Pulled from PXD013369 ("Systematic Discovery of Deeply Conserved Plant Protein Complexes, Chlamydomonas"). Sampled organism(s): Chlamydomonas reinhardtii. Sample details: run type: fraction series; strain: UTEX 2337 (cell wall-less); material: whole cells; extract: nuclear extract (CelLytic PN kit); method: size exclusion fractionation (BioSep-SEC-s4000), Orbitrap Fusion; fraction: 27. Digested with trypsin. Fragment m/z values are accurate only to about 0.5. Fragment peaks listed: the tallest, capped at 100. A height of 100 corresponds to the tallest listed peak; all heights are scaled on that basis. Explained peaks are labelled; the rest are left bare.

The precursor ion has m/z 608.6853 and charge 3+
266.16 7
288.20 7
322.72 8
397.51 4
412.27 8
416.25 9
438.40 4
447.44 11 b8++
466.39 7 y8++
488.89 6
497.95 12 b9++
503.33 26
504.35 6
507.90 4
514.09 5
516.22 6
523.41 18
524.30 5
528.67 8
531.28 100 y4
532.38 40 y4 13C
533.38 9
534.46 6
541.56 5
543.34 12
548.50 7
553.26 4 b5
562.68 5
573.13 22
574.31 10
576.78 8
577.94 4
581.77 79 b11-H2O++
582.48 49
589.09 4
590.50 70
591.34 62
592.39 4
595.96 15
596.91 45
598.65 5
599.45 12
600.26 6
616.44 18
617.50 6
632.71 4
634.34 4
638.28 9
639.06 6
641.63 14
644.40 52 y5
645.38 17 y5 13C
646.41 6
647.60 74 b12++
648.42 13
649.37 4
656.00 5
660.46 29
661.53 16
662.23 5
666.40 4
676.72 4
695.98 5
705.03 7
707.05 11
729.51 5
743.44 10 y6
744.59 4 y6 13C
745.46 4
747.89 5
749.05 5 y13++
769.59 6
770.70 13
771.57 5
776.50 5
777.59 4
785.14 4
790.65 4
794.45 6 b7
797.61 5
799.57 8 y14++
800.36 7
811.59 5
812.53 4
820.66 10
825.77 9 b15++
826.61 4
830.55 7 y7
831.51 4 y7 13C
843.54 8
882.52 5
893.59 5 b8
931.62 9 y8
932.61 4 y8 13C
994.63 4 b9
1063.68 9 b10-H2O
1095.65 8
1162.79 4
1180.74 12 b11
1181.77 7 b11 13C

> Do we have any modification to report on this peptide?
Yes, carbamidomethylation on C14.

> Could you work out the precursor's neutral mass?
1823.034 Da. Working: subtract the proton mass 1.00728 from the m/z, then multiply by 3.

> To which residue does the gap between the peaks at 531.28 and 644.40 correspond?
Gap 113.12: leucine or isoleucine (L/I), residue mass 113.08.

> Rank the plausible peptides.
LLTPQQIVTSVIPC[Carbamidomethyl]VR
Conf.: probable, 95%

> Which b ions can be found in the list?
b5, b7, b8, b9, b11, b12 and b15.